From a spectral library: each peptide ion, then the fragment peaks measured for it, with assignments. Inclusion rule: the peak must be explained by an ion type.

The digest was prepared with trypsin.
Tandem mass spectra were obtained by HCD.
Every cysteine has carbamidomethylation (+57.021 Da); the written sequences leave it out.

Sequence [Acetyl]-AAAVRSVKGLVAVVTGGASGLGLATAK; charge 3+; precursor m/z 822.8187
171.11=22.7 AV internal
185.09=36.8 b2
201.12=14.7 y2-NH3
228.13=12.1 a3
256.13=41.0 b3
270.18=23.1 GLV internal
319.20=12.3 y3
341.22=15.3 GLVA internal
355.20=12.3 b4
390.23=25.6 y4
511.30=29.2 b5
560.34=32.1 y6
598.32=13.0 b6
669.41=32.7 a7
697.40=100.0 b7
730.45=21.8 y8
817.48=26.6 y9
825.49=38.1 b8
882.52=13.0 b9
888.52=12.6 y10
945.53=28.0 y11
995.61=15.5 b10
1002.55=61.7 y12
1103.60=77.3 y13
1202.67=33.3 y14
1301.73=12.5 y15
Certainty: 99%